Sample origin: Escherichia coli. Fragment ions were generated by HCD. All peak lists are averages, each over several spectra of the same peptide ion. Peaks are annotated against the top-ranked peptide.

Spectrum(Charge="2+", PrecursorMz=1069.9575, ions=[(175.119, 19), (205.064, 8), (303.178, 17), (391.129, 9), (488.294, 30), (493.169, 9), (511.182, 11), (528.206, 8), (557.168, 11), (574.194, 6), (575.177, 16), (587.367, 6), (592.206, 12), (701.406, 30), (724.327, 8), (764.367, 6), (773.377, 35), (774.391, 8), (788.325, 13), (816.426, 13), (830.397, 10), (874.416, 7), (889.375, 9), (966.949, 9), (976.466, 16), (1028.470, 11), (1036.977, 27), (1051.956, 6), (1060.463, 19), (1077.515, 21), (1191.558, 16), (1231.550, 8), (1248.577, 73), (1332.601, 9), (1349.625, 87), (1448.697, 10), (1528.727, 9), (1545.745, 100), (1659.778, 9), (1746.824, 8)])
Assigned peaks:
y1 175.119
y2 303.178
b2 205.064
b4 391.129
b6 592.206
b8 788.325
b9 889.375
b6-CH4SO 528.206
b6-H2O 574.194
b6-NH3 575.177
b8-CH4SO 724.327
ID: GM[+15.9949]GESNPVTGNTC[+58.0055]DNVK[+58.0055]QR
Certainty: 90%
Other candidates: none
Mods: oxidation on M2, carboxymethylation on C13 and carboxymethylation on K17
Formula: C82H135N27O36S2
Matched intensity: 17%
Protein match: Outer membrane protein A (ompA, P0A910)
Residues: 299-317
Taxon: Escherichia coli
Residues the ladder does not order: G1-M2, G3-E4, S5-N6, P7-V8, G10-K17